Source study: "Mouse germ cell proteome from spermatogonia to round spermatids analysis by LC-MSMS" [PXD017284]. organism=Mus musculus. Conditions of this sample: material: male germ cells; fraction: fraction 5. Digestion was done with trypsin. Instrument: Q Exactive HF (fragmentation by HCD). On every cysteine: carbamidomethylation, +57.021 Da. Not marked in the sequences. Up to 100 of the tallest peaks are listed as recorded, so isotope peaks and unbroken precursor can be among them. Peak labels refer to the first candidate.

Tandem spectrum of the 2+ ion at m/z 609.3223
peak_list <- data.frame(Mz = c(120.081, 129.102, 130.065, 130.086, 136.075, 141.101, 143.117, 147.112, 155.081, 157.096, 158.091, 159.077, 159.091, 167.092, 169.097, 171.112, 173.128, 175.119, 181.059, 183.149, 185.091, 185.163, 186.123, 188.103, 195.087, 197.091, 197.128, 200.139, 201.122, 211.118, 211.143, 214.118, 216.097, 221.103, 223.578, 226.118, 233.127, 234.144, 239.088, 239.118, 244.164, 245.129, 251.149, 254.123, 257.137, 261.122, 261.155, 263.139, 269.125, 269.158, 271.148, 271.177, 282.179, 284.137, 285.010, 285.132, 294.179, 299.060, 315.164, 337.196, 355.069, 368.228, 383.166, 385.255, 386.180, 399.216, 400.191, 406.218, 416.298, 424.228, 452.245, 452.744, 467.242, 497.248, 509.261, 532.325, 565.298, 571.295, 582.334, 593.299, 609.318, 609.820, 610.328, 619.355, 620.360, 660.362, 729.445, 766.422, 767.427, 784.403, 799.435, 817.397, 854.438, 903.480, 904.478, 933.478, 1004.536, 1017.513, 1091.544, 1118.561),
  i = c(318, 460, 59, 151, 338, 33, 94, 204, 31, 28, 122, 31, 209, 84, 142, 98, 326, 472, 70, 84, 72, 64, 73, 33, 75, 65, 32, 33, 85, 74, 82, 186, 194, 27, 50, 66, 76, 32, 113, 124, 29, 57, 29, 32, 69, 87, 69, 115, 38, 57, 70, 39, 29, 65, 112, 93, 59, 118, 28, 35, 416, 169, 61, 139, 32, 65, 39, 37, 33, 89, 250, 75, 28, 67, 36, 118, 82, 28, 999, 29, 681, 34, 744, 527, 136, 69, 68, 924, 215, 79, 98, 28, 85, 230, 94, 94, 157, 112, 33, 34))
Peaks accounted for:
y_1 175.119
y_3 385.255
y_4 532.325
y_5 619.355
y_6 766.422
y_7 903.480
y_7 2+ 452.245
y_8 1004.536
y_9 1118.561
b_2 214.118
b_3 315.164
y_1-NH3 158.091
y_2-NH3 271.177
y_3-NH3 368.228
b_2-NH3 197.091
a_2 186.123
int. THF 386.180
Imm-F 120.081
y_7 2+ M+1 452.744
y_5 M+1 620.360
y_6 M+1 767.427
y_7 M+1 904.478
Candidates:
1. VNTHFSFPLR	almost certain
Chemical formula: C57H84N16O14; Precursor error: -4.3 ppm; Matched intensity: 33%; Backbone bonds with an ion: 8 of 9; Source protein: Ubiquitin carboxyl-terminal hydrolase 34 (Usp34, Q6ZQ93); Location: 2140-2149; Protein's organism: Mus musculus; Residues the ladder does not order: P8-L9